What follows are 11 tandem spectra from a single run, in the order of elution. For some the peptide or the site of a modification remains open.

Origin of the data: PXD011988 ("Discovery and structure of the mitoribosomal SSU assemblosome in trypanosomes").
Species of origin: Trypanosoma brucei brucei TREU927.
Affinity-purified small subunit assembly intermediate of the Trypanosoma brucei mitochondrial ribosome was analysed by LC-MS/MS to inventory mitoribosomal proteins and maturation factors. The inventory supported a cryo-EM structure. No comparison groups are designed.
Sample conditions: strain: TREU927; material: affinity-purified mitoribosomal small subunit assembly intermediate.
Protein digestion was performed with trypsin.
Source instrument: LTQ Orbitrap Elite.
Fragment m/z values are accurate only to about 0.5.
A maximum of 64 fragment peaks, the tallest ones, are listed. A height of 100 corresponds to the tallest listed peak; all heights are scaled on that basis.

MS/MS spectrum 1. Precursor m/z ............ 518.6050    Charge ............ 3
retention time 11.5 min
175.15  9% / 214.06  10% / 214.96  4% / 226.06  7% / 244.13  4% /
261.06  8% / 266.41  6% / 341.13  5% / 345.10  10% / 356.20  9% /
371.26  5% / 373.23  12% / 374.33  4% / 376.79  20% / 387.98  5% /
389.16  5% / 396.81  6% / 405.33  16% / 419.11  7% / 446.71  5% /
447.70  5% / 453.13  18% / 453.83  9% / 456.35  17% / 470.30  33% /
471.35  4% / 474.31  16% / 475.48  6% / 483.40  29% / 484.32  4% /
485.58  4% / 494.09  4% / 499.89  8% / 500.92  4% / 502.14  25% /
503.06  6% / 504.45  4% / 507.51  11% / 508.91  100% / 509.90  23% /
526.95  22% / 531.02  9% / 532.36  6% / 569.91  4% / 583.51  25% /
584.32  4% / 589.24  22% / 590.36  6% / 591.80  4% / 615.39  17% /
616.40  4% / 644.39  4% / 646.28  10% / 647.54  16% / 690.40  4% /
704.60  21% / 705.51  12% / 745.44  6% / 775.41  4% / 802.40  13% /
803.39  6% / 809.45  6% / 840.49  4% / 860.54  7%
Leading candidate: RSTEN(deam)GVGHLLQNK
Confidence in the match: 98%
Close rivals: -
Matched intensity: 46%; Bonds covered: 11 of 13; Stretches of unproven order: R1-T3
Fragment ions: 470.30 = b9^2, 483.40 = y9^2, 583.51 = b11^2, 526.95 = b10^2, 589.24 = b5, 704.60 = b13^2, 376.79 = y6^2, 615.39 = y5, 405.33 = y7^2, 647.54 = b12^2, 474.31 = b4, 802.40 = b8, 373.23 = b7^2, 646.28 = b6, 345.10 = b3, 261.06 = y2, 475.48 = b4 iso1, 745.44 = b7, 590.36 = b5 iso1, 803.39 = b8 iso1, 809.45 = y7, 389.16 = y3, 616.40 = y5 iso1

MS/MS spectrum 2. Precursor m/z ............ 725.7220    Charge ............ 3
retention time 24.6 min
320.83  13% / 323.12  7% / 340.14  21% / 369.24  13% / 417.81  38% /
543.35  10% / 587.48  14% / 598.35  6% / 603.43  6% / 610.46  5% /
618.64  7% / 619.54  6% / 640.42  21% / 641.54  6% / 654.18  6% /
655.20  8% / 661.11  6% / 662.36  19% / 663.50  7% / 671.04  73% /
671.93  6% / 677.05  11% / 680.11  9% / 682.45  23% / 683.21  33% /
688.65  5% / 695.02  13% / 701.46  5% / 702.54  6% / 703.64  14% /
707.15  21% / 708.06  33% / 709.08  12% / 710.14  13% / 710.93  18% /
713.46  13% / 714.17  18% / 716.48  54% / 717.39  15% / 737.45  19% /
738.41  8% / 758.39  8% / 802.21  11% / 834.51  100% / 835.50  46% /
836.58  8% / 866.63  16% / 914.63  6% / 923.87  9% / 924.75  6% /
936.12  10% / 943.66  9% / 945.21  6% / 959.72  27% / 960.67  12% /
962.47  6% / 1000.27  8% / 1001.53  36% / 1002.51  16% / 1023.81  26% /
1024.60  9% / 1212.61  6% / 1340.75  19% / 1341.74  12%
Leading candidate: KKADEWGWPNKPPPPTGLR with an M+1 precursor
Confidence in the match: 99%
Close rivals: -
Matched intensity: 53%; Bonds covered: 12 of 18; Stretches of unproven order: G7-W8, P9-N10, P15-R19
Fragment ions: 834.51 = y8, 671.04 = b11^2, 835.50 = y8 iso1, 417.81 = y8^2, 1001.53 = b8, 959.72 = y17^2, 1023.81 = y18^2, 640.42 = y6, 737.45 = y7, 1340.75 = b11, 1002.51 = b8 iso1, 866.63 = y15^2, 587.48 = y11^2, 369.24 = y7^2, 320.83 = y6^2, 1341.74 = b11 iso1, 802.21 = y14^2, 543.35 = y5, 923.87 = y16^2, 758.39 = b6, 738.41 = y7 iso1, 641.54 = y6 iso1, 1212.61 = b10, 962.47 = y9

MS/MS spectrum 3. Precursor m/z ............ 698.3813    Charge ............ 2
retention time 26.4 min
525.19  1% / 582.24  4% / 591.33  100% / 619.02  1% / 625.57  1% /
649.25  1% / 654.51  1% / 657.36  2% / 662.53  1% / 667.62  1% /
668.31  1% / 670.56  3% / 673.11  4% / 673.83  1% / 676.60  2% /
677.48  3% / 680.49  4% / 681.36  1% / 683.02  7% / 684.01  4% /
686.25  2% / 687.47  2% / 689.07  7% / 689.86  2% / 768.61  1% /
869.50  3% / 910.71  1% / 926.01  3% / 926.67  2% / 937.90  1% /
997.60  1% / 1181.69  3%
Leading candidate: TIPSAGPN(deam)GIVVNR
Confidence in the match: 55%
Close rivals: -
Fragment ions: 591.33 = y12^2, 869.50 = y8, 1181.69 = y12, 926.67 = y9, 657.36 = y6

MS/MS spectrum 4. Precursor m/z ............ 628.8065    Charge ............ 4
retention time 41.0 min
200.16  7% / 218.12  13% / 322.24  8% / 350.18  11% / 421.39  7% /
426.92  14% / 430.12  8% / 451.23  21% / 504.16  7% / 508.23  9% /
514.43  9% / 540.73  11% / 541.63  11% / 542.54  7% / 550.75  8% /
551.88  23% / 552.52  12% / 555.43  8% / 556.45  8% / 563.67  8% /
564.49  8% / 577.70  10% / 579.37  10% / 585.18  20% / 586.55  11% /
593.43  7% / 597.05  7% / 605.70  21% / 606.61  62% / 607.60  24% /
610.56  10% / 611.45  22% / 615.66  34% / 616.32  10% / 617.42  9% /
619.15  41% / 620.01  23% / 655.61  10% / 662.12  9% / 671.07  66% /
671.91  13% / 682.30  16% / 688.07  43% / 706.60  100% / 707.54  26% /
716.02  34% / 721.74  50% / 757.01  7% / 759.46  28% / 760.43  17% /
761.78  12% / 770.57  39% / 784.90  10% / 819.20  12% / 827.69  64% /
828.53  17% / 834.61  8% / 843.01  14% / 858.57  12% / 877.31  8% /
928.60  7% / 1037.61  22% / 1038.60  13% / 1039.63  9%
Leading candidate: WYTPPNVNQAEMIDIPSRHDK with an M+1 precursor
Confidence in the match: 90%
Close rivals: WYTPPNVN(deam)QAEMIDIPSRHDK [5%]
Deamidation and a 13C precursor both add about 1 Da.
Matched intensity: 50%; Bonds covered: 12 of 20; Stretches of unproven order: W1-Y2, P5-N6, M12-D14, I15-S17, H19-K21
Fragment ions, taking the likeliest candidate: 706.60 = y12^2, 671.07 = y11^2, 827.69 = y14^2, 606.61 = y10^2, 721.74 = y19^3, 688.07 = y18^3, 770.57 = y13^2, 759.46 = b6, 451.23 = b3, 585.18 = y15^3, 760.43 = b6 iso1, 426.92 = y7^2, 858.57 = b7, 350.18 = b2, 586.55 = b10^2, 655.61 = y17^3, 555.43 = y4, 877.31 = y15^2, 322.24 = a2, 550.75 = b9^2, 200.16 = y3^2

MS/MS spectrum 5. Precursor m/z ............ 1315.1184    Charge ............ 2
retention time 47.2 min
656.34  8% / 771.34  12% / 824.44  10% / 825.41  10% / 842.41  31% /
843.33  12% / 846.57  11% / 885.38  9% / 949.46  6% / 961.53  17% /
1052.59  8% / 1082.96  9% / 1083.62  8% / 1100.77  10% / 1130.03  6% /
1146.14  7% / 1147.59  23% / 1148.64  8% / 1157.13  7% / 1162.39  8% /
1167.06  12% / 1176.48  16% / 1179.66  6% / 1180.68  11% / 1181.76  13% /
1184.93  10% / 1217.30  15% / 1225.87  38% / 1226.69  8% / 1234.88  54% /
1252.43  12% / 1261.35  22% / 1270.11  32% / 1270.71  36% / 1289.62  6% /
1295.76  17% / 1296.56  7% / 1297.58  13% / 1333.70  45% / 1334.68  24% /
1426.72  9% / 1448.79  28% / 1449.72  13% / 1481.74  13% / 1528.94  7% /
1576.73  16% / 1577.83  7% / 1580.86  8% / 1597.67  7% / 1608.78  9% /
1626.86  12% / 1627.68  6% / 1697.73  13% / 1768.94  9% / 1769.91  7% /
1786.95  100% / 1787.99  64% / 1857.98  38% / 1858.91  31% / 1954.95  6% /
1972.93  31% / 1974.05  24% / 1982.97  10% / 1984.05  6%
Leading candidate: AEDLQVDAPLQDGEGEDTVRETVAA with an M+1 precursor
Confidence in the match: 99%
Close rivals: -
Matched intensity: 65%; Bonds covered: 13 of 24; Stretches of unproven order: A1-D3, Q5-V6, P9-L10, G13-E14, G15-E16, T18-V19, R20-V23
Fragment ions: 1786.95 = y17, 1787.99 = y17 iso1, 1234.88 = b23^2, 1333.70 = y13, 1857.98 = y18, 1270.11 = b24^2 or y24-H2O^2, 842.41 = b8, 1858.91 = y18 iso1, 1972.93 = y19, 1448.79 = y14, 1974.05 = y19 iso1, 1147.59 = y11, 1295.76 = b12, 961.53 = y9, 1576.73 = y15, 1481.74 = b14, 1449.72 = y14 iso1, 843.33 = b8 iso1, 771.34 = b7, 1180.68 = b11, 846.57 = y8, 1100.77 = y21^2, 824.44 = b8-H2O, 1982.97 = b19, 1768.94 = y17-H2O, 656.34 = b6, 1148.64 = y11 iso1, 1052.59 = b10, 1157.13 = y22^2, 1577.83 = y15 iso1, 1984.05 = b19 iso1

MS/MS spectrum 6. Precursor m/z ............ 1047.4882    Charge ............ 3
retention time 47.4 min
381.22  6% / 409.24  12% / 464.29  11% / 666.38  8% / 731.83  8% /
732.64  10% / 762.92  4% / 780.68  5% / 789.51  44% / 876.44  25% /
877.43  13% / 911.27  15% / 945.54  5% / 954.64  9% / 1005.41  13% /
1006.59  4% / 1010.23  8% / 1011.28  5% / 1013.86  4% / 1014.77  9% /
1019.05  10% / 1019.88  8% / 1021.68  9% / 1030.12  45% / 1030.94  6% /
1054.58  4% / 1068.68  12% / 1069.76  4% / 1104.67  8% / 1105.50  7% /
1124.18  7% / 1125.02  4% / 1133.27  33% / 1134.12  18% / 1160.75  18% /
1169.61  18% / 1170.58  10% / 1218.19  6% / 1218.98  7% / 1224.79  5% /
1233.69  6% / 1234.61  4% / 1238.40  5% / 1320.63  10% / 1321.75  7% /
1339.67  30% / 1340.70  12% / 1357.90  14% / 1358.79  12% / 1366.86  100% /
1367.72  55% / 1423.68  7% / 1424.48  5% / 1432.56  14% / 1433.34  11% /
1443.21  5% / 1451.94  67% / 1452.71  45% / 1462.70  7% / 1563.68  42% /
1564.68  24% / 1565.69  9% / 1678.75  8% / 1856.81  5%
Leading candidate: THGLPTVDRNELEN(deam)GWSEVEPISDGEMK
Confidence in the match: 95%
Close rivals: -
Matched intensity: 60%; Bonds covered: 15 of 27; Stretches of unproven order: G3-L4, P5-V7, R9-E13, G15-W16, P21-I22, S23-D24, G25-E26, M27-K28
Fragment ions: 1366.86 = y24^2, 1451.94 = y26^2, 789.51 = b14^2, 1563.68 = y14, 1133.27 = b20^2, 876.44 = y8, 1564.68 = y14 iso1, 1160.75 = y20^2, 911.27 = b16^2, 1432.56 = b26^2, 877.43 = y8 iso1, 1005.41 = y9, 1068.68 = b19^2, 409.24 = b4, 464.29 = y4, 1320.63 = y12, 1019.05 = b18^2, 954.64 = b17^2, 1010.23 = b18-H2O^2, 731.83 = b13^2, 1104.67 = y10, 1678.75 = y15, 666.38 = y6, 1124.18 = b20-H2O^2, 1321.75 = y12 iso1, 1105.50 = y10 iso1, 1462.70 = b13, 1218.19 = y21^2, 1233.69 = y11, 945.54 = b17-H2O^2, 1238.40 = b22^2, 1234.61 = y11 iso1, 1013.86 = y27^3, 1006.59 = y9 iso1

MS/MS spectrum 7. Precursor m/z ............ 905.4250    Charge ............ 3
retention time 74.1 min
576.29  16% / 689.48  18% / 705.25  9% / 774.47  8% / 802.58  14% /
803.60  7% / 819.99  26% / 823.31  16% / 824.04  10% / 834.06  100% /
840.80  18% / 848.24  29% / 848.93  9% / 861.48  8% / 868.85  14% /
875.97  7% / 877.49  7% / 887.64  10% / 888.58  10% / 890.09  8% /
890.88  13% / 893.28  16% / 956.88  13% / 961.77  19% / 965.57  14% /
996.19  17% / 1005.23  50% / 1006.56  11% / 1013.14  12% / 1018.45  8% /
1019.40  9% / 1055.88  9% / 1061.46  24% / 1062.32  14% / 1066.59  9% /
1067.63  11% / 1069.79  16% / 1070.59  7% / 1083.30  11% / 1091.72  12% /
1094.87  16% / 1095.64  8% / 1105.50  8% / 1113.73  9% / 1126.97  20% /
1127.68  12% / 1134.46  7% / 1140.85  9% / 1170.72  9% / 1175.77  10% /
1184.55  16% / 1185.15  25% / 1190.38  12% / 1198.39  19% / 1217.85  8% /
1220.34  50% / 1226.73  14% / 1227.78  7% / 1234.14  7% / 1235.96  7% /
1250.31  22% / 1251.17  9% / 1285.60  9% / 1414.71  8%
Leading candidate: C(cam)NADMLSLIGHSGMC(cam)TYLLSAVGDK with an M+1 precursor
Confidence in the match: 98%
Close rivals: -
Matched intensity: 37%; Bonds covered: 13 of 24; Stretches of unproven order: C1-N2, A3-L6, H11-S12, G13-M14, S20-V22, G23-K25
Fragment ions: 1005.23 = y19^2, 1220.34 = y23^2, 819.99 = y15^2, 1198.39 = b22^2, 961.77 = y18^2, 689.48 = y7, 576.29 = y6, 1184.55 = y22^2 or a11, 1069.79 = b19^2, 1226.73 = y11, 802.58 = y8, 965.57 = y9, 1013.14 = b18^2, 705.25 = b6, 1066.59 = y10, 1018.45 = b9, 774.47 = b7-H2O, 1414.71 = y13, 1217.85 = b23-H2O^2, 803.60 = y8 iso1, 877.49 = a8, 1227.78 = y11 iso1

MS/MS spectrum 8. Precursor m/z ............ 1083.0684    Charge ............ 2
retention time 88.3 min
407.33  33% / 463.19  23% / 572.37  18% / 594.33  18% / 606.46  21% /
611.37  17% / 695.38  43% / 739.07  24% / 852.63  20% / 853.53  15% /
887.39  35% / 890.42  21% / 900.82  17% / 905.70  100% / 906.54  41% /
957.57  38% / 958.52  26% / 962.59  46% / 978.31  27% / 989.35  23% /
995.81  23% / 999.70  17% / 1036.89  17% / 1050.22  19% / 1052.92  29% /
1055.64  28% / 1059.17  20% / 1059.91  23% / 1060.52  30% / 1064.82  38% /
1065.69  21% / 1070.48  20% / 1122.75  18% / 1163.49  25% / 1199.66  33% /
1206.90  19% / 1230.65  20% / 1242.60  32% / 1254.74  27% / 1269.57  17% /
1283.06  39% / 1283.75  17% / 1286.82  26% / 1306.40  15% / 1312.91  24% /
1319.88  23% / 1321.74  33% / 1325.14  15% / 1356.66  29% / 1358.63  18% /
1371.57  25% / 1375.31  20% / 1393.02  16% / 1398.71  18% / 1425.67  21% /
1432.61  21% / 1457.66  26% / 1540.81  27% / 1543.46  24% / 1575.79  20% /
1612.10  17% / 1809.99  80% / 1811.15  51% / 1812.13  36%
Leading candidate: AGLLPTADILELYVTMNSDK with an M+1 precursor
Confidence in the match: 99%
Close rivals: -
Matched intensity: 30%; Bonds covered: 10 of 19; Stretches of unproven order: A1-L4, P5-A7, Y13-V14, N17-K20
Fragment ions: 905.70 = y16^2, 1809.99 = y16, 1811.15 = y16 iso1, 695.38 = y6, 957.57 = y8, 1199.66 = y10, 1540.81 = y13, 958.52 = y8 iso1, 463.19 = y4, 606.46 = b7-H2O, 1425.67 = y12, 1070.48 = y9, 852.63 = b9, 594.33 = y5

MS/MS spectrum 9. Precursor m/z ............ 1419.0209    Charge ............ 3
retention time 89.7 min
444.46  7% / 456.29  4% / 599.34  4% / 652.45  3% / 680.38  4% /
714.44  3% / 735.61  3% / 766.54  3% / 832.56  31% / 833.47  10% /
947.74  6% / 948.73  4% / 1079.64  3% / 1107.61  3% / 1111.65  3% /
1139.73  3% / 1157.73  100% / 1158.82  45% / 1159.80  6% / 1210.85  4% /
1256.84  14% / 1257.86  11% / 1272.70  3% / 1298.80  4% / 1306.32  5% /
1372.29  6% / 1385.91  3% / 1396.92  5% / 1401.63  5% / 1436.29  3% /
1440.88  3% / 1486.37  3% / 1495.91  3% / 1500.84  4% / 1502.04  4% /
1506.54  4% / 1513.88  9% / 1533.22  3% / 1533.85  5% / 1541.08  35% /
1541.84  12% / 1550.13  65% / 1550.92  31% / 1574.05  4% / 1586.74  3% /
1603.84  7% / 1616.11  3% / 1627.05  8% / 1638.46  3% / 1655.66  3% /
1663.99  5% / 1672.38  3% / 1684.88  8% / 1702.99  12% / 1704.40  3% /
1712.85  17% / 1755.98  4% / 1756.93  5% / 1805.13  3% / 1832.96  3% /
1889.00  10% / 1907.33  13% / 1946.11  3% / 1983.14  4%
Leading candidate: EANHLN(deam)GTC(cam)IC(cam)FGQVADGLDVVQEIEQVPIDPSGFPSLK
Confidence in the match: 75%
Close rivals: EAN(deam)HLNGTC(cam)IC(cam)FGQVADGLDVVQEIEQVPIDPSGFPSLK [15%]
Too few site-determining ions to place the modification firmly.
Fragment ions, taking the likeliest candidate: 1157.73 = y11, 1550.13 = b28^2, 1158.82 = y11 iso1, 1541.08 = b28-H2O^2, 832.56 = y8, 1256.84 = y12, 1702.99 = b15, 1257.86 = y12 iso1, 833.47 = y8 iso1, 1889.00 = b17, 1513.88 = y14, 1627.05 = y15, 1684.88 = b15-H2O, 1603.84 = b14, 444.46 = y4, 947.74 = y9, 1756.93 = b16-NH3, 1306.32 = b24-H2O^2, 1401.63 = b12-NH3, 948.73 = y9 iso1, 680.38 = b6, 1983.14 = y18, 1586.74 = b14-NH3, 735.61 = y7, 1436.29 = b26^2, 1495.91 = y14-H2O, 1832.96 = b34^2, 652.45 = a6, 1111.65 = b10, 1139.73 = y11-H2O

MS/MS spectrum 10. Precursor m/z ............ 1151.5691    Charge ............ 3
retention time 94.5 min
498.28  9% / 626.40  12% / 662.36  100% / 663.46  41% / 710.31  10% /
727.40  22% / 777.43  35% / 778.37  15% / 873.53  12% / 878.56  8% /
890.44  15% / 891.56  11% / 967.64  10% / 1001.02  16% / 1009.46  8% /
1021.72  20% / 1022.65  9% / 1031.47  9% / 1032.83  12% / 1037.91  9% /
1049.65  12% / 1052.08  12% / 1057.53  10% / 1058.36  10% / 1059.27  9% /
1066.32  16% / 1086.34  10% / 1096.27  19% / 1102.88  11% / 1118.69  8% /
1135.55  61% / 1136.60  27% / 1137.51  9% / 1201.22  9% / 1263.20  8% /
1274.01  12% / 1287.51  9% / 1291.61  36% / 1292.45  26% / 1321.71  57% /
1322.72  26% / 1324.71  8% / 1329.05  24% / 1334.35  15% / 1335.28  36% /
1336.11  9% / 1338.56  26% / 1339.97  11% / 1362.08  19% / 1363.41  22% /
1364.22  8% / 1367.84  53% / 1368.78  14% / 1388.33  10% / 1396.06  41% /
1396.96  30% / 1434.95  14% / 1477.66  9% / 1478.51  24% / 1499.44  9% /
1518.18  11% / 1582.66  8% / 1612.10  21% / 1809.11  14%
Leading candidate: TKPGDPMPPINLGPYDNPLLWNMLDPFGADR with an M+1 precursor
Confidence in the match: 45%
Close rivals: TKPGDPMPPINLGPYDN(deam)PLLWNMLDPFGADR [25%]; TKPGDPMPPIN(deam)LGPYDNPLLWNMLDPFGADR [20%]
Deamidation and a 13C precursor both add about 1 Da.
Fragment ions, taking the likeliest candidate: 662.36 = y6, 1135.55 = y10, 1321.71 = y11, 1396.06 = b25^2, 663.46 = y6 iso1, 777.43 = y7, 1136.60 = y10 iso1, 1322.72 = y11 iso1, 1338.56 = b24^2, 727.40 = b7, 1363.41 = y24^2, 1612.10 = y29^2, 1096.27 = y19^2, 1066.32 = b20^2, 890.44 = y8, 778.37 = y7 iso1, 891.56 = y8 iso1, 1518.18 = b27^2, 710.31 = b7-NH3, 1477.66 = y26^2, 1009.46 = b19^2

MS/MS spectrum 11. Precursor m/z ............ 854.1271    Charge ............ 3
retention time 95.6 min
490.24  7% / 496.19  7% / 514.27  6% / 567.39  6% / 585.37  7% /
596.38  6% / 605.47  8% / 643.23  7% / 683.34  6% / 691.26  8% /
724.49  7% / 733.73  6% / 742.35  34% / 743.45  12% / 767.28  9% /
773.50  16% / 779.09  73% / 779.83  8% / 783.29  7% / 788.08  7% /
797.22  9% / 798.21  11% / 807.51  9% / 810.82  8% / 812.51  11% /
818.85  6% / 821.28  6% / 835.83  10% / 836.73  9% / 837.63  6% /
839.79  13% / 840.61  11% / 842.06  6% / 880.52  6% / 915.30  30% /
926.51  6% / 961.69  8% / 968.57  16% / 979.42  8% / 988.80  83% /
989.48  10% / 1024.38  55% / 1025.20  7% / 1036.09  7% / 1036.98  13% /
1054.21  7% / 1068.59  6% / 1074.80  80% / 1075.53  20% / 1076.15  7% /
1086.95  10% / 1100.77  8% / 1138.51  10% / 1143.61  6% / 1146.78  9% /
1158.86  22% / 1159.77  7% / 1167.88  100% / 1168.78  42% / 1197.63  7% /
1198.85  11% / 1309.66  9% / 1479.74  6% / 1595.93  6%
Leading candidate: LIWTAFDTPELIGILLHDETIK with a sodium ion in place of a proton (+21.982 Da) (unlocalised)
Confidence in the match: 90%
Close rivals: -
Fragment ions: 1167.88 = y20^2, 988.80 = y17^2, 1074.80 = y19^2, 779.09 = y20^3, 1024.38 = y18^2, 742.35 = y6, 915.30 = y16^2, 1158.86 = y20-H2O^2, 968.57 = y8, 743.45 = y6 iso1, 1198.85 = b21-H2O^2, 1138.51 = y10, 797.22 = b14^2, 1309.66 = b11, 1100.77 = b19^2, 605.47 = y5, 490.24 = y4, 496.19 = b4-H2O, 1036.09 = b18^2, 585.37 = b5, 724.49 = y6-H2O, 1479.74 = b13, 567.39 = b5-H2O, 514.27 = b4